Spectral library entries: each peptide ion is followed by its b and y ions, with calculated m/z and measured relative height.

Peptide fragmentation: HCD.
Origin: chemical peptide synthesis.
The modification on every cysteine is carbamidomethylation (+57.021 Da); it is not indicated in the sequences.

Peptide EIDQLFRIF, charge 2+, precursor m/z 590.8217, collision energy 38
166.086 : 29 "y1" | 243.134 : 14 "b2" | 279.170 : 9 "y2" | 435.271 : 54 "y3" | 486.219 : 3 "b4" |
582.340 : 100 "y4" | 599.304 : 2 "b5" | 695.424 : 64 "y5" | 823.482 : 43 "y6" | 902.473 : 6 "b7" |
938.509 : 75 "y7" | 1051.594 : 2 "y8"

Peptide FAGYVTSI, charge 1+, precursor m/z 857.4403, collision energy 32
132.102 : 2 "y1" | 219.113 : 38 "b2" | 219.134 : 19 "y2" | 276.134 : 100 "b3" | 419.250 : 3 "y4" |
439.198 : 50 "b4" | 538.266 : 12 "b5" | 639.314 : 4 "b6" | 726.346 : 3 "b7"

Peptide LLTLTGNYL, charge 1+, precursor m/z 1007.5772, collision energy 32
132.102 : 1 "y1" | 227.175 : 63 "b2" | 295.165 : 22 "y2" | 328.223 : 100 "b3" | 409.208 : 6 "y3" |
441.307 : 11 "b4" | 466.230 : 4 "y4" | 542.355 : 18 "b5" | 567.277 : 19 "y5" | 599.376 : 9 "b6" |
680.361 : 8 "y6" | 713.419 : 12 "b7" | 876.483 : 22 "b8"

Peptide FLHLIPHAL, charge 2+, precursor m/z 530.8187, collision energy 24
132.102 : 2 "y1" | 203.139 : 8 "y2" | 261.160 : 4 "b2" | 340.198 : 4 "y3" | 398.219 : 25 "b3" |
400.742 : 100 "y7++" | 429.753 : 39 "b7++" | 437.251 : 29 "y4" | 457.285 : 10 "y8++" | 465.271 : 40 "b8++" |
511.303 : 13 "b4" | 550.335 : 13 "y5" | 624.387 : 16 "b5" | 663.419 : 18 "y6" | 721.440 : 2 "b6" |
800.478 : 13 "y7" | 858.498 : 5 "b7"

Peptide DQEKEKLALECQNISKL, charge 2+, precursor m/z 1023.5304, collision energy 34
244.093 : 100 "b2" | 260.197 : 43 "y2" | 347.229 : 53 "y3" | 373.135 : 46 "b3" | 460.313 : 13 "y4" |
501.230 : 11 "b4" | 574.356 : 16 "y5" | 630.273 : 70 "b5" | 758.368 : 26 "b6" | 793.878 : 32 "b13++" |
837.466 : 16 "y14++" | 850.420 : 10 "b14++" | 862.445 : 25 "y7" | 871.452 : 32 "b7" | 942.489 : 31 "b8" |
957.983 : 9 "b16++" | 991.488 : 20 "y8" | 1055.573 : 21 "b9" | 1104.572 : 23 "y9" | 1175.609 : 36 "y10" |
1184.616 : 18 "b10" | 1288.693 : 15 "y11" | 1416.788 : 10 "y12"

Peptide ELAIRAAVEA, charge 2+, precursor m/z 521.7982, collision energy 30
219.098 : 2 "y2" | 243.134 : 28 "b2" | 314.171 : 9 "b3" | 583.356 : 8 "b5" | 616.341 : 24 "y6" |
654.393 : 12 "b6" | 729.425 : 34 "y7" | 800.462 : 100 "y8" | 953.541 : 12 "b9"

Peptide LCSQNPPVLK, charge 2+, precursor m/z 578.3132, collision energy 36
147.113 : 13 "y1" | 260.197 : 12 "y2" | 274.122 : 19 "b2" | 359.265 : 2 "y3" | 361.154 : 2 "b3" |
456.318 : 15 "y4" | 553.371 : 100 "y5" | 603.255 : 3 "b5" | 667.414 : 17 "y6" | 795.472 : 4 "y7" |
882.504 : 30 "y8" | 896.429 : 2 "b8" | 1042.535 : 6 "y9"

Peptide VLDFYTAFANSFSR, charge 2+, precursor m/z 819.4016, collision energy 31
175.119 : 10 "y1" | 213.160 : 26 "b2" | 262.151 : 6 "y2" | 328.187 : 63 "b3" | 409.219 : 5 "y3" |
475.255 : 5 "b4" | 496.251 : 9 "y4" | 610.294 : 19 "y5" | 638.318 : 2 "b5" | 681.331 : 36 "y6" |
810.403 : 3 "b7" | 828.400 : 63 "y7" | 899.437 : 62 "y8" | 1000.485 : 100 "y9" | 1163.548 : 68 "y10" |
1310.616 : 24 "y11" | 1425.643 : 44 "y12" | 1538.727 : 2 "y13"